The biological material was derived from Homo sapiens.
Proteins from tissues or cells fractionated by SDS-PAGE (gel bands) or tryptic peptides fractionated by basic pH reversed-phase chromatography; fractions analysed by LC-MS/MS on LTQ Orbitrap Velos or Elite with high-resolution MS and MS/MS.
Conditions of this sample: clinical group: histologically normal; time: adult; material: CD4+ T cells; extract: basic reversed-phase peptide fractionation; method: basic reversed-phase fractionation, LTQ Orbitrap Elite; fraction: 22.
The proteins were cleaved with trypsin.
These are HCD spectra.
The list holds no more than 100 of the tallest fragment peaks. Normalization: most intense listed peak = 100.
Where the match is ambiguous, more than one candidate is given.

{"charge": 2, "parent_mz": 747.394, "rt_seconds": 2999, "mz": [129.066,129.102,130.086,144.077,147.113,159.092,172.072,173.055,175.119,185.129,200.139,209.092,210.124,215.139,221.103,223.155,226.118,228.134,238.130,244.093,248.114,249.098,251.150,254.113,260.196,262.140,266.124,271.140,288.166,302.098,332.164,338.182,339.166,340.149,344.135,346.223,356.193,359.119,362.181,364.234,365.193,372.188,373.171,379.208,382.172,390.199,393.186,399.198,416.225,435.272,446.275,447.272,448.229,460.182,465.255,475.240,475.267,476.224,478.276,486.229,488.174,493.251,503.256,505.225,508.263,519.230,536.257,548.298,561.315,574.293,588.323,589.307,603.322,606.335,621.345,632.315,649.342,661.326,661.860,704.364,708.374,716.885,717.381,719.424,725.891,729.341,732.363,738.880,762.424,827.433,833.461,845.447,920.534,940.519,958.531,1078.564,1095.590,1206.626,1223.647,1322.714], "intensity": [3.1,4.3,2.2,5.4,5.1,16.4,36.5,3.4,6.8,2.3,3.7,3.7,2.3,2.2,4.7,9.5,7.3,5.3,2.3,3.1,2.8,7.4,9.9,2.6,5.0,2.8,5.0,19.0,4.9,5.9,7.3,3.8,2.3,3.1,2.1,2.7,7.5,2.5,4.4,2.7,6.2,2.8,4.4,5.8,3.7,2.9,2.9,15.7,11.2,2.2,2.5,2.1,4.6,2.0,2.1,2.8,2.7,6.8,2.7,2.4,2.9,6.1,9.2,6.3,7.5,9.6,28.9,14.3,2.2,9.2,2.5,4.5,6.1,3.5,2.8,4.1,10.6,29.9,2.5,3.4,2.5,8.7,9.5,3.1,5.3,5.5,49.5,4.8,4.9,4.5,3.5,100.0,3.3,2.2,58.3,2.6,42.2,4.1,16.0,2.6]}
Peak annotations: [(144.077, "a1"), (172.072, "b1"), (175.119, "y1"), (185.129, "int(LA)"), (200.139, "int(VQ-CO)"), (223.155, "int(HI-CO)"), (228.134, "int(VQ)"), (238.130, "int(QH-CO)"), (251.150, "int(HI)"), (254.113, "b2-NH3"), (266.124, "int(QH)"), (271.140, "b2"), (364.234, "int(HIL)"), (365.193, "int(VQH)"), (379.208, "int(QHI)"), (382.172, "b3-NH3"), (399.198, "b3"), (416.225, "y4"), (435.272, "int(HILA)"), (478.276, "int(VQHI)"), (486.229, "y5-NH3"), (503.256, "y5"), (508.263, "a4"), (519.230, "b4-NH3"), (536.257, "b4"), (548.298, "y11²⁺"), (574.293, "y6"), (603.322, "y12-H2O²⁺"), (621.345, "a5"), (632.315, "b5-NH3"), (649.342, "b5"), (661.326, "y7"), (661.860, "y13²⁺"), (732.363, "y8"), (738.880, "prec-NH3²⁺"), (762.424, "b6"), (827.433, "y9-H2O"), (833.461, "b7"), (845.447, "y9"), (940.519, "y10-H2O"), (958.531, "y10"), (1078.564, "b10"), (1095.590, "y11"), (1206.626, "y12-NH3"), (1223.647, "y12"), (1322.714, "y13")]
Best candidate: (+43.01)-QVQHILASASPSGR (99%)
Calculated mass: 1492.7746 Da | Share of listed intensity explained: 72% | Cleavages seen: 11 of 13